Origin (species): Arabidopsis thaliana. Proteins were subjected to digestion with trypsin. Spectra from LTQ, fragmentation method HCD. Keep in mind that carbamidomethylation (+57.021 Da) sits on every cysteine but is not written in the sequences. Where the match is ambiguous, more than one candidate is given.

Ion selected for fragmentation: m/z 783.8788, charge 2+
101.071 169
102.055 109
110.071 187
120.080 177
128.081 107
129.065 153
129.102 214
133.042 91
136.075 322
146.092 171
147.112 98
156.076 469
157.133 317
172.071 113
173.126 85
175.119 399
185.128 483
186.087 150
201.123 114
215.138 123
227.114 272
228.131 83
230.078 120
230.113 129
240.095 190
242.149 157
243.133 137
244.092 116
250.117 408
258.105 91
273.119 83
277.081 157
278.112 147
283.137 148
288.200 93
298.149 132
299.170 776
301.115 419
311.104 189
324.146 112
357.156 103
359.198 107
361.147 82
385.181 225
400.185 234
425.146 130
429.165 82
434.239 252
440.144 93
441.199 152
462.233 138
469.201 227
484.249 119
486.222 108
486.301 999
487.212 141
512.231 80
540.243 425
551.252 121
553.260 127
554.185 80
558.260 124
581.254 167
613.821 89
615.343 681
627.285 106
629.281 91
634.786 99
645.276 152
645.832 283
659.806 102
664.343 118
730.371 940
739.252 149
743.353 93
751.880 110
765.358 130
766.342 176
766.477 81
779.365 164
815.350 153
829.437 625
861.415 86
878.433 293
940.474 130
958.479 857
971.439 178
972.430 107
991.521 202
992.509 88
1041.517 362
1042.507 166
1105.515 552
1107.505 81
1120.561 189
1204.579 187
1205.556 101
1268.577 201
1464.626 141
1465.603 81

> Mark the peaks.
175.119 is y(1) +R; 288.200 is y(2) +L; 486.301 is y(4) +PT; 615.343 is y(5) +E; 730.371 is y(6) +D; 829.437 is y(7) +V; 958.479 is y(8) +E; 1105.515 is y(9) +M(+15.99); 553.260 is y(9) 2+; 1268.577 is y(10) +Y; 634.786 is y(10) 2+; 185.128 is b(2) +LA; 299.170 is b(3) +N; 462.233 is b(4) +Y; 940.474 is y(8)-H2O; 1041.517 is y(9)-CH4SO; 1204.579 is y(10)-CH4SO; 157.133 is a(2); 434.239 is a(4); 751.880 is p-CH4SO 2+; 425.146 is internal NYM(+15.99); 440.144 is internal YM(+15.99)E; 441.199 is internal VDEP; 554.185 is internal NYM(+15.99)E; 102.055 is imm E; 136.075 is imm Y

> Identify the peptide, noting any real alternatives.
LANYM(+15.99)EVDEPTLR
Est. probability: 99%

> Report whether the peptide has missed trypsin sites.
Missed sites: 0.

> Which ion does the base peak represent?
m/z 486.301: y(4), the last 4 residues (PTLR), charge 1+.